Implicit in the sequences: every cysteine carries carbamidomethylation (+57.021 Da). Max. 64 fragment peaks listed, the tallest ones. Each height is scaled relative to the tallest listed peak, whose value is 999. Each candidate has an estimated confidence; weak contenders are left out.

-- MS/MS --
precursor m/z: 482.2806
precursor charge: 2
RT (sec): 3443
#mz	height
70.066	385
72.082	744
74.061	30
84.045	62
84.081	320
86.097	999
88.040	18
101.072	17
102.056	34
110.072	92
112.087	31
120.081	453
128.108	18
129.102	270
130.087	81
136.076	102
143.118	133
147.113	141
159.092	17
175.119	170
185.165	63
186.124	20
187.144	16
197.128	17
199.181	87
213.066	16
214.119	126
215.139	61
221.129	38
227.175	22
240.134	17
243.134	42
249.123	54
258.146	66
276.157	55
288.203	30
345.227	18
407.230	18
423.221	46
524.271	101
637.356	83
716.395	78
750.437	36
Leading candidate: GGVLITFEK
Assignment confidence: 99%
Monoisotopic mass: 962.5437 Da
Error: +3.1 ppm
Share of listed intensity explained: 76%
Bond coverage: 6 of 8
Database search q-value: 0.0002
What each peak is: 72.082: immonium V, 74.061: immonium T, 84.045: immonium E-H2O, 84.081: immonium K-NH3, 86.097: immonium L/I, 102.056: immonium E, 120.081: immonium F, 129.102: y1-H2O, 130.087: y1-NH3, 147.113: y1, 186.124: a3, 187.144: int. IT-CO, 197.128: int. IT-H2O, 199.181: int. LI-CO, 214.119: b3, 215.139: int. IT, 221.129: int. TF-CO, 227.175: int. LI, 249.123: int. TF, 258.146: y2-H2O, 276.157: y2, 423.221: y3, 524.271: y4, 637.356: y5, 750.437: y6

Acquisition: The analysed material came from Arabidopsis thaliana. Sample conditions: strain: Col-0; material: roots; treatment: naphthyl acetic acid; dose: 5 µM; time: 3 days after treatment (17 days growth); medium: 0.3x Murashige and Skoog, 1% sucrose, liquid; extract: anti-GFP co-immunoprecipitation of crosslinked microsomes. Enzymatic digestion was performed using trypsin. Instrument for these spectra: Q Exactive.